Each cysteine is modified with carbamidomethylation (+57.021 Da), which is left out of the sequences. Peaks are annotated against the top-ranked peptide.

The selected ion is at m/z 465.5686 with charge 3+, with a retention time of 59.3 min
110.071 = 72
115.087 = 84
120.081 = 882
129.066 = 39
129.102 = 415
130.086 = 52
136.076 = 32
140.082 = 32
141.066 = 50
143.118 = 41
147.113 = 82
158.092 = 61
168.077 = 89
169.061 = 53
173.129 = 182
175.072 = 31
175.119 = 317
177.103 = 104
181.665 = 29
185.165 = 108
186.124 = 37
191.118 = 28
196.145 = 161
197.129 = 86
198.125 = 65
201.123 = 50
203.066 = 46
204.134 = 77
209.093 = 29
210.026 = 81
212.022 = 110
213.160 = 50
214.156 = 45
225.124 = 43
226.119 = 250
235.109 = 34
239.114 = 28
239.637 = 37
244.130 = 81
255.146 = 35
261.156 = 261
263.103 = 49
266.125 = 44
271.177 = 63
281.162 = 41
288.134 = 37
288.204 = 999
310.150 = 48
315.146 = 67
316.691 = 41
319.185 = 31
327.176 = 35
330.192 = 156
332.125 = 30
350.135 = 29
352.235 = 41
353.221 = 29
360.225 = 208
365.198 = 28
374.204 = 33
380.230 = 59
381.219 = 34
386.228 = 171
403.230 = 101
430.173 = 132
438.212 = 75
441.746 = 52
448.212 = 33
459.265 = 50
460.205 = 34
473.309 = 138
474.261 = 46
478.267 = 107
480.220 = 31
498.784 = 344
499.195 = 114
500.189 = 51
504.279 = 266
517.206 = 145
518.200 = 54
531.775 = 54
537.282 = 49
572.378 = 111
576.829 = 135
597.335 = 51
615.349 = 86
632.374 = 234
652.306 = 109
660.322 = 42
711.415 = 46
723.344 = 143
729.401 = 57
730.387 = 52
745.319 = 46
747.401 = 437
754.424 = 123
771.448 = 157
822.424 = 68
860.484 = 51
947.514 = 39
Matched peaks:
175.119 y1
288.204 y2
403.230 y3
504.279 y4
632.374 y5
316.691 y5^2+
747.401 y6
374.204 y6^2+
860.484 y7
947.514 y8
474.261 y8^2+
531.775 y9^2+
271.177 y2-17
244.130 y4-17^2+
615.349 y5-17
365.198 y6-18^2+
168.077 b2-18
169.061 b2-17
315.146 b3-18
430.173 b4-18
517.206 b5-18
745.319 b7-18
158.092 a2
173.129 int SI-28
175.072 int DS-28
201.123 int SI
203.066 int DS
235.109 int FD-28
263.103 int FD
332.125 int FDS-18
350.135 int FDS
460.205 int DKTD
120.081 immonium F
Potential peptides:
1. QGFDSIDKTDLR	very high, 99%
Modifications: none
Theoretical neutral mass: 1393.6838 Da
Intensity explained: 46%
Cleavages seen: 9 of 11
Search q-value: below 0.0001
Protein match: Sulfite reductase [ferredoxin] (sir, P9WJ03)
Position in protein: 49-60
Observed mass: 1393.684 Da
Residues whose order the peaks leave open: Q1-F3
Probable co-eluting peptide: ATHQVDAVVLVGGK [z=3] - y1 147.113, y2 204.134, y3 261.156, b3 310.150, y4 360.225, b4 438.212, y5 473.309, b5 537.282, y6 572.378, b6 652.306, b7 723.344

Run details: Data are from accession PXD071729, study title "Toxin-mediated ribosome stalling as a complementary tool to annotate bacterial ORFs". The sample derives from Mycobacterium tuberculosis H37Rv. The digesting enzyme was trypsin. Analysis was carried out on Orbitrap Eclipse.